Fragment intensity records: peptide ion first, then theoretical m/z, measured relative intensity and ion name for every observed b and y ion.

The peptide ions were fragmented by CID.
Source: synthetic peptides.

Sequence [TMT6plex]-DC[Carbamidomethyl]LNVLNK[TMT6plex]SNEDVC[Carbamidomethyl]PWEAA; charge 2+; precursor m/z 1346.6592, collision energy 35
1. productMz=505.228 i=30 annotation=b2
2. productMz=573.267 i=110 annotation=y5
3. productMz=618.312 i=40 annotation=b3
4. productMz=732.355 i=150 annotation=b4
5. productMz=733.297 i=100 annotation=y6
6. productMz=751.924 i=20 annotation=b9^2
7. productMz=808.945 i=60 annotation=b10^2
8. productMz=831.423 i=160 annotation=b5
9. productMz=832.366 i=50 annotation=y7
10. productMz=873.466 i=130 annotation=b11^2
11. productMz=874.909 i=20 annotation=y13^2
12. productMz=931.451 i=969 annotation=y14^2
13. productMz=944.507 i=150 annotation=b6
14. productMz=980.514 i=170 annotation=b13^2
15. productMz=980.985 i=100 annotation=y15^2
16. productMz=1038.007 i=50 annotation=y16^2
17. productMz=1058.550 i=90 annotation=b7
18. productMz=1060.529 i=629 annotation=b14^2
19. productMz=1076.435 i=10 annotation=y9
20. productMz=1109.056 i=70 annotation=b15^2
21. productMz=1202.095 i=340 annotation=b16^2
22. productMz=1266.617 i=999 annotation=b17^2
23. productMz=1302.135 i=689 annotation=b18^2
24. productMz=1415.808 i=130 annotation=b8
25. productMz=1502.840 i=50 annotation=b9
26. productMz=1616.883 i=60 annotation=b10
27. productMz=1634.768 i=60 annotation=y12
28. productMz=1745.926 i=80 annotation=b11
29. productMz=1748.811 i=80 annotation=y13
30. productMz=1860.953 i=200 annotation=b12
31. productMz=1861.895 i=160 annotation=y14
32. productMz=1960.021 i=170 annotation=b13
33. productMz=1960.964 i=120 annotation=y15

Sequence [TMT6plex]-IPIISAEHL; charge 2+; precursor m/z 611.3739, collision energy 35
1. productMz=269.161 i=230 annotation=y2
2. productMz=343.254 i=290 annotation=b1
3. productMz=398.203 i=40 annotation=y3
4. productMz=440.307 i=20 annotation=b2
5. productMz=469.241 i=50 annotation=y4
6. productMz=545.827 i=949 annotation=b8^2
7. productMz=553.391 i=90 annotation=b3
8. productMz=556.273 i=110 annotation=y5
9. productMz=666.475 i=130 annotation=b4
10. productMz=669.357 i=30 annotation=y6
11. productMz=753.507 i=90 annotation=b5
12. productMz=824.544 i=130 annotation=b6
13. productMz=879.493 i=400 annotation=y8
14. productMz=953.587 i=999 annotation=b7

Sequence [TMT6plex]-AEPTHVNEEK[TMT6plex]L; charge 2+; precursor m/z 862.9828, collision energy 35
1. productMz=301.207 i=171 annotation=b1
2. productMz=430.250 i=710 annotation=b2
3. productMz=431.248 i=92 annotation=y5^2
4. productMz=480.782 i=13 annotation=y6^2
5. productMz=489.360 i=171 annotation=y2
6. productMz=527.303 i=39 annotation=b3
7. productMz=549.311 i=26 annotation=y7^2
8. productMz=618.402 i=237 annotation=y3
9. productMz=628.350 i=158 annotation=b4
10. productMz=648.361 i=263 annotation=y9^2
11. productMz=712.883 i=92 annotation=y10^2
12. productMz=747.445 i=263 annotation=y4
13. productMz=765.409 i=329 annotation=b5
14. productMz=797.435 i=999 annotation=b10^2
15. productMz=864.478 i=26 annotation=b6
16. productMz=960.556 i=250 annotation=y6
17. productMz=978.521 i=66 annotation=b7
18. productMz=1097.615 i=210 annotation=y7
19. productMz=1107.563 i=131 annotation=b8
20. productMz=1198.663 i=66 annotation=y8
21. productMz=1236.606 i=250 annotation=b9
22. productMz=1295.716 i=789 annotation=y9
23. productMz=1424.758 i=66 annotation=y10

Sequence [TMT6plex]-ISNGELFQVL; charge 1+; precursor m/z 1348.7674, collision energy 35
1. productMz=430.286 i=20 annotation=b2
2. productMz=544.329 i=50 annotation=b3
3. productMz=601.351 i=40 annotation=b4
4. productMz=730.393 i=350 annotation=b5
5. productMz=843.477 i=360 annotation=b6
6. productMz=990.546 i=460 annotation=b7
7. productMz=1006.520 i=20 annotation=y9
8. productMz=1118.604 i=999 annotation=b8
9. productMz=1217.673 i=989 annotation=b9

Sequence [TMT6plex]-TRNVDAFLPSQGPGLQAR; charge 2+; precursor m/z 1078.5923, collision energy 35
1. productMz=487.319 i=20 annotation=b2
2. productMz=601.362 i=20 annotation=b3
3. productMz=641.373 i=20 annotation=y6
4. productMz=698.394 i=30 annotation=y7
5. productMz=700.430 i=20 annotation=b4
6. productMz=815.457 i=859 annotation=b5
7. productMz=826.453 i=20 annotation=y8
8. productMz=835.447 i=20 annotation=b14^2
9. productMz=886.494 i=20 annotation=b6
10. productMz=891.989 i=20 annotation=b15^2
11. productMz=913.485 i=10 annotation=y9
12. productMz=956.018 i=20 annotation=b16^2
13. productMz=991.536 i=50 annotation=b17^2
14. productMz=1010.538 i=120 annotation=y10
15. productMz=1033.563 i=40 annotation=b7
16. productMz=1123.622 i=40 annotation=y11
17. productMz=1146.647 i=110 annotation=b8
18. productMz=1270.690 i=40 annotation=y12
19. productMz=1341.727 i=999 annotation=y13
20. productMz=1456.754 i=40 annotation=y14
21. productMz=1458.790 i=30 annotation=b11
22. productMz=1515.812 i=40 annotation=b12
23. productMz=1555.823 i=30 annotation=y15
24. productMz=1669.886 i=40 annotation=b14
25. productMz=1782.970 i=10 annotation=b15
26. productMz=1982.066 i=40 annotation=b17

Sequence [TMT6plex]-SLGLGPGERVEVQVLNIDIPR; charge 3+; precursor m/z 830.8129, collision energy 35
1. productMz=272.172 i=20 annotation=y2
2. productMz=317.202 i=20 annotation=b1
3. productMz=385.256 i=200 annotation=y3
4. productMz=430.286 i=20 annotation=b2
5. productMz=487.308 i=40 annotation=b3
6. productMz=534.314 i=10 annotation=y9^2
7. productMz=548.819 i=20 annotation=b9^2
8. productMz=583.848 i=20 annotation=y10^2
9. productMz=598.353 i=10 annotation=b10^2
10. productMz=600.392 i=70 annotation=b4
11. productMz=613.367 i=20 annotation=y5
12. productMz=648.370 i=20 annotation=y11^2
13. productMz=657.413 i=60 annotation=b5
14. productMz=662.875 i=80 annotation=b11^2
15. productMz=697.904 i=10 annotation=y12^2
16. productMz=712.409 i=30 annotation=b12^2
17. productMz=727.410 i=50 annotation=y6
18. productMz=775.954 i=60 annotation=y13^2
19. productMz=776.438 i=200 annotation=b13^2
20. productMz=811.488 i=90 annotation=b7
21. productMz=840.494 i=20 annotation=y7
22. productMz=882.514 i=100 annotation=b15^2
23. productMz=917.513 i=30 annotation=y16^2
24. productMz=939.562 i=150 annotation=y8
25. productMz=940.530 i=50 annotation=b8
26. productMz=946.023 i=80 annotation=y17^2
27. productMz=996.078 i=40 annotation=b17^2
28. productMz=1002.565 i=30 annotation=y18^2
29. productMz=1031.076 i=80 annotation=y19^2
30. productMz=1053.591 i=999 annotation=b18^2
31. productMz=1067.621 i=30 annotation=y9
32. productMz=1087.618 i=40 annotation=y20^2
33. productMz=1110.134 i=90 annotation=b19^2
34. productMz=1158.660 i=50 annotation=b20^2
35. productMz=1166.689 i=180 annotation=y10
36. productMz=1295.732 i=10 annotation=y11
37. productMz=1394.800 i=20 annotation=y12

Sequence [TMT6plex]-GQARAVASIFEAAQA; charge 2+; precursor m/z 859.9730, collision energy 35
1. productMz=415.250 i=20 annotation=b2
2. productMz=442.269 i=10 annotation=b7^2
3. productMz=486.287 i=60 annotation=b3
4. productMz=542.327 i=30 annotation=b9^2
5. productMz=615.861 i=50 annotation=b10^2
6. productMz=636.299 i=20 annotation=y6
7. productMz=642.388 i=60 annotation=b4
8. productMz=652.852 i=20 annotation=y13^2
9. productMz=680.383 i=390 annotation=b11^2
10. productMz=713.426 i=20 annotation=b5
11. productMz=715.901 i=470 annotation=b12^2
12. productMz=716.881 i=30 annotation=y14^2
13. productMz=749.383 i=10 annotation=y7
14. productMz=751.420 i=360 annotation=b13^2
15. productMz=812.494 i=50 annotation=b6
16. productMz=815.449 i=999 annotation=b14^2
17. productMz=883.531 i=40 annotation=b7
18. productMz=970.563 i=20 annotation=b8
19. productMz=1083.647 i=80 annotation=b9
20. productMz=1230.716 i=40 annotation=b10
21. productMz=1233.659 i=10 annotation=y12
22. productMz=1359.758 i=50 annotation=b11
23. productMz=1430.795 i=40 annotation=b12
24. productMz=1501.832 i=70 annotation=b13